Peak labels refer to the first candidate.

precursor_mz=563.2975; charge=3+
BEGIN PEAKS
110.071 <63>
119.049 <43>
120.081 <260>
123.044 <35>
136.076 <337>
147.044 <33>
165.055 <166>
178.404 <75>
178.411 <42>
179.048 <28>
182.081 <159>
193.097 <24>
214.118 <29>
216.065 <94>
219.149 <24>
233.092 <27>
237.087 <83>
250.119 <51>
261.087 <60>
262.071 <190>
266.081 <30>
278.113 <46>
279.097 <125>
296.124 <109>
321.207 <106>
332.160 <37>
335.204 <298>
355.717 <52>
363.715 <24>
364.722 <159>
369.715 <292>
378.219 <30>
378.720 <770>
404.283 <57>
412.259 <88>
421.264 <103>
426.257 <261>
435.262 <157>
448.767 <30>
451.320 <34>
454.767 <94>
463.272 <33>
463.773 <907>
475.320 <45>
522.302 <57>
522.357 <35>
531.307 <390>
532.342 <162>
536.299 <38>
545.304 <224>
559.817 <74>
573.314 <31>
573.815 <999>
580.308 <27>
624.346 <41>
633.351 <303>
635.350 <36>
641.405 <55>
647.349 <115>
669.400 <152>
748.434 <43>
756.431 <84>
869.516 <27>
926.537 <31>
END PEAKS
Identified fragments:
182.081: y1
296.124: y2
404.283: b1
475.320: b2
532.342: b3
669.400: b4
335.204: b4²⁺
756.431: b5
378.720: b5²⁺
869.516: b6
435.262: b6²⁺
926.537: b7
463.773: b7²⁺
545.304: b8²⁺
573.815: b9²⁺
647.349: b10²⁺
278.113: y2-H2O
279.097: y2-NH3
369.715: b5-H2O²⁺
426.257: b6-H2O²⁺
454.767: b7-H2O²⁺
536.299: b8-H2O²⁺
641.405: a4
214.118: internal VN
110.071: immonium H
120.081: immonium F
136.076: immonium Y
Candidate peptides:
- [+304.2071]-VAGHSLGYGFVNY: 0.99
Mods: a TMTpro tag on the N-terminus | Monoisotopic mass: 1686.8690 Da | Intensity explained: 68% | Bond coverage: 12 of 12 | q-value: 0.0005 | Protein: ELAV-like protein 1 (ELAVL1, Q15717) | Observed mass: 1686.871 Da | Termini: one end was not made by the enzyme | Stretches of unproven order: none

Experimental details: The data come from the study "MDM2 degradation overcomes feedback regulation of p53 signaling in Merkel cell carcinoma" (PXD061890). The sample originates from Homo sapiens. Digestion: trypsin. Recorded with HCD fragmentation (instrument: Orbitrap Fusion Lumos).